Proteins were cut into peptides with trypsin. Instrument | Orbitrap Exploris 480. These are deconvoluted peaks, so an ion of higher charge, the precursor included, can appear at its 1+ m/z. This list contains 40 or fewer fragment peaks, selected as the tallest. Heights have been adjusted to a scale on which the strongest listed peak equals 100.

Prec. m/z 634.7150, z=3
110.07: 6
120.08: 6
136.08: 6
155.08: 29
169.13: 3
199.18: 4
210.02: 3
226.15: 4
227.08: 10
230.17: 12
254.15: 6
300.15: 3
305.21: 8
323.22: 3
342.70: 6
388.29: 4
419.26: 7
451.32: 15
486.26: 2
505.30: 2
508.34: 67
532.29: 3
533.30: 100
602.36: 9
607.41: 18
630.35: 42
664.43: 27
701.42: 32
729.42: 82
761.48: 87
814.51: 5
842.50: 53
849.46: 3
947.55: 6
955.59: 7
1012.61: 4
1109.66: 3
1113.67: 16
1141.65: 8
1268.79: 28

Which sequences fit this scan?
[TMTpro]-NNPVLIGEPGVGK[TMTpro]
P(correct): 99%

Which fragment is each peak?
533.30 b2; 761.48 y5; 729.42 b4; 508.34 y2; 842.50 b5; 630.35 b3; 701.42 a4; 155.08 int. PG; 664.43 y4; 607.41 y3; 451.32 y1; 602.36 a3; 1141.65 b8; 305.21 whole tag; 419.26 b1; 955.59 b6; 947.55 y7; 254.15 int. PGV; 814.51 a5; 1012.61 b7; 300.15 int. IGE; 505.30 a2

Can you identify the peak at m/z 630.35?
For m/z 630.35, the assignment is b3: the first 3 residues (NNP), charge 1+.